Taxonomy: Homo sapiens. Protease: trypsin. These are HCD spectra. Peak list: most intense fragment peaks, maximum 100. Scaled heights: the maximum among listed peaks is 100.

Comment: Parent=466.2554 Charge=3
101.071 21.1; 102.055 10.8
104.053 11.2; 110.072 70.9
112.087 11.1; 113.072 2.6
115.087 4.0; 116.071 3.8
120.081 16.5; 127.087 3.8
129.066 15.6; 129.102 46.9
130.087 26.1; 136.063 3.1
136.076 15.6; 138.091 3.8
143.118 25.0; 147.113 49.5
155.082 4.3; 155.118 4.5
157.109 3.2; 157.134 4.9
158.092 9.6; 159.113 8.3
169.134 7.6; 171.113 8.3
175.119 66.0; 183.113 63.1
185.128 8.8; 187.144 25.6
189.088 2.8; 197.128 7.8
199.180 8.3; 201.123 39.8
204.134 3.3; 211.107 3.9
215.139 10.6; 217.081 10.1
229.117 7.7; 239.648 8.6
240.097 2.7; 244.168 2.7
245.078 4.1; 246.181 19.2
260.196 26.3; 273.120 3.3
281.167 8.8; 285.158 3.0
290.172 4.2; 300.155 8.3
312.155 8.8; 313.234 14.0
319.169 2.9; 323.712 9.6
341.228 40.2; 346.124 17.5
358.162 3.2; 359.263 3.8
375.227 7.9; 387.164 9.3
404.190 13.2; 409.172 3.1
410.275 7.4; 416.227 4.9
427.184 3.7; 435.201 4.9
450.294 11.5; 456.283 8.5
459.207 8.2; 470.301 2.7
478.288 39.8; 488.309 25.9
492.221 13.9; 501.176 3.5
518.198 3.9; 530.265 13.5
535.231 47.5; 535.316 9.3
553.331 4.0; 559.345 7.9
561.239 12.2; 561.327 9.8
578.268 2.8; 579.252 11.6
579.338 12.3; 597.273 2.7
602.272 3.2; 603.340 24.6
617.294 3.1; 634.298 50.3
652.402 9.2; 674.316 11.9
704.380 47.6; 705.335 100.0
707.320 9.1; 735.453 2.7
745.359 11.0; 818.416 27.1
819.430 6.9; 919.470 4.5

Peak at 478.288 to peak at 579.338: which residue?
Delta = 101.050; match: threonine (T) (residue mass 101.048).

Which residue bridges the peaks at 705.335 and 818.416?
The separation is 113.081, consistent with leucine or isoleucine (L/I) at residue mass 113.084.

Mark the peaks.
  705.335 y(6)
  110.072 imm H
  175.119 y(1)
  634.298 y(5)
  535.231 y(4)
  341.228 b(3)
  478.288 b(4)
  818.416 y(7)
  313.234 a(3)
  404.190 y(3)
  579.338 b(5)
  450.294 a(4)
  104.053 imm M
  112.087 imm R-NH3
  561.327 b(5)-H2O
  158.092 y(1)-NH3
  387.164 y(3)-NH3
  281.167 b(5)-H2O(2+)
  239.648 b(4)(2+)
  919.470 y(8)
  290.172 b(5)(2+)
  518.198 y(4)-NH3
  273.120 y(2)-NH3
  157.109 y(1)-H2O

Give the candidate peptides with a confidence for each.
1. RAIHTLAVMNDR: very strong

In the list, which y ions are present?
y1, y3, y4, y5, y6, y7 and y8.

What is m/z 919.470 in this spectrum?
The peak at m/z 919.470 belongs to y(8), i.e. the last 8 residues (TLAVMNDR), charge 1+.